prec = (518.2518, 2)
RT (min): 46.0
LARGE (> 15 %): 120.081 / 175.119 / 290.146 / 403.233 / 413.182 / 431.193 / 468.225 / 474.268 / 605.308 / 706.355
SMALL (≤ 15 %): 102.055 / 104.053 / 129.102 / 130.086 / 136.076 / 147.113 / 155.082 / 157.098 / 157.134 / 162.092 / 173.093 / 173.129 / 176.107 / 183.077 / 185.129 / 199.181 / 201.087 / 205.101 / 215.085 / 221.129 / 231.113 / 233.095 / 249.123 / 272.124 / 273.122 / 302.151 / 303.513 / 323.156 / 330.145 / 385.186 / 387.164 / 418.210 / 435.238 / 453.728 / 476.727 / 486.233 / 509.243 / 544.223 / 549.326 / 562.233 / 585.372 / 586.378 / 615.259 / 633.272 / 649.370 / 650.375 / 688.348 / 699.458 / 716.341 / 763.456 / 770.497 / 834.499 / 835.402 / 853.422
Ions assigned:
175.119: y1
290.146: y2
403.233: y3
474.268: y4
605.308: y5
706.355: y6
853.422: y7
183.077: b2
330.145: b3
431.193: b4
562.233: b5
633.272: b6
273.122: y2-NH3
688.348: y6-H2O
418.210: y7-H2O++
453.728: y8-H2O++
413.182: b4-H2O
544.223: b5-H2O
615.259: b6-H2O
155.082: a2
302.151: a3
509.243: p-H2O++
157.134: int AI-CO
185.129: int AI
205.101: int TM-CO
215.085: int TM-H2O
221.129: int FT-CO
231.113: int FT-H2O
233.095: int TM
249.123: int FT
104.053: imm. M
120.081: imm. F
Candidate: [Gln->pyro-Glu]-QAFTMAIDR
Confidence in the match: very strong, 99%
Modified residues: cyclisation to pyroglutamate on the N-terminus
Molecular formula: C45H70N12O14S
Theoretical neutral mass: 1034.4855 Da
Mass error: +3.4 ppm
Explained intensity: 78%
Bond coverage: 7 of 8
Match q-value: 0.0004
Protein: Peptide ABC transporter substrate-binding protein (KB449_21935, A0ABT6TL90)
Residues: 337-345
Measured neutral mass: 1034.489 Da
Residues whose order the peaks leave open: Q1-A2

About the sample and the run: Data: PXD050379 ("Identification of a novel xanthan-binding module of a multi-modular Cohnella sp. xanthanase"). This sample is of Cohnella sp. origin. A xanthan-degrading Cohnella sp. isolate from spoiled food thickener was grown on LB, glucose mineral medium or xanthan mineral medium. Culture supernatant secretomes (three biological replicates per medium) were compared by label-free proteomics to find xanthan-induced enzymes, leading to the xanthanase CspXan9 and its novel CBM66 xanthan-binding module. Recorded for this sample: strain: 56 VKM B-36720; genome: JAZDQE000000000; material: culture supernatant (secretome); extract: in-gel tryptic digest. Proteins were subjected to digestion with trypsin. The instrument in this experiment was Q Exactive HF; ions were fragmented by HCD.